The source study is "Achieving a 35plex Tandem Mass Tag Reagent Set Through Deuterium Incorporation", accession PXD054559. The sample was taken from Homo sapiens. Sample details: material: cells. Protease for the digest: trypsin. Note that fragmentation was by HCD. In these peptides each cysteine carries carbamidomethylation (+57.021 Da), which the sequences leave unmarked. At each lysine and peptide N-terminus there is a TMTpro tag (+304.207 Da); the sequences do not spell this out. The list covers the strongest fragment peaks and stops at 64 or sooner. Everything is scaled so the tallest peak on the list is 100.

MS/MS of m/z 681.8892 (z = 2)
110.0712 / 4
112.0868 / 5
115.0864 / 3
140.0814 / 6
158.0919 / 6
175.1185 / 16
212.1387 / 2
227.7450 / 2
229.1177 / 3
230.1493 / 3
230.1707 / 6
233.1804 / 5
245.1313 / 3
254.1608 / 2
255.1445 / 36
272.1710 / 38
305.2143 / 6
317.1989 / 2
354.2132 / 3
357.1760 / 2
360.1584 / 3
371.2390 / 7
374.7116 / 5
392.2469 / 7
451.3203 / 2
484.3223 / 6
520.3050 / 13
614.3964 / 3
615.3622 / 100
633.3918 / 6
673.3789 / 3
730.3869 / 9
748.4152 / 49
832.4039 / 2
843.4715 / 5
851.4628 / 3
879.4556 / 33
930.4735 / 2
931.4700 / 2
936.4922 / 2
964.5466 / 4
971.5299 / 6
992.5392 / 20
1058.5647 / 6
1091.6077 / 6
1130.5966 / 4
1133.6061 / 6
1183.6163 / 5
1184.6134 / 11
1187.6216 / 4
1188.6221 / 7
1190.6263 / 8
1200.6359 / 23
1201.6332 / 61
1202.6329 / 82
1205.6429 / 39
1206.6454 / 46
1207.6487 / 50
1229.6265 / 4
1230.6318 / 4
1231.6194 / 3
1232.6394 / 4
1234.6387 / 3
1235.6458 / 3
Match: SQIDMLVPR - 99%
Formula: C53[13C]7H104N14[15N]2O17S; Calculated monoisotopic mass: 1361.7662 Da; Share of listed intensity explained: 48%; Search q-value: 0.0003; From protein: Mitofusin-2 (MFN2, O95140); Location: 511-519; Species: Homo sapiens
Peaks accounted for: 615.36 (y5), 748.42 (b4), 272.17 (y2), 255.14 (y2-NH3), 879.46 (b5), 992.54 (b6), 175.12 (y1), 520.31 (b2), 730.39 (y6), 371.24 (y3), 392.25 (b1), 484.32 (y4), 971.53 (y8), 305.21 (cleaved tag), 1091.61 (b7), 158.09 (y1-NH3), 633.39 (b3), 112.09 (imm R-NH3), 843.47 (y7), 964.55 (a6), 360.16 (IDM internal), 245.13 (ML internal), 354.21 (y3-NH3), 229.12 (ID internal), 673.38 (parent-NH3^2), 851.46 (a5), 357.18 (QID internal), 254.16 (y2-H2O)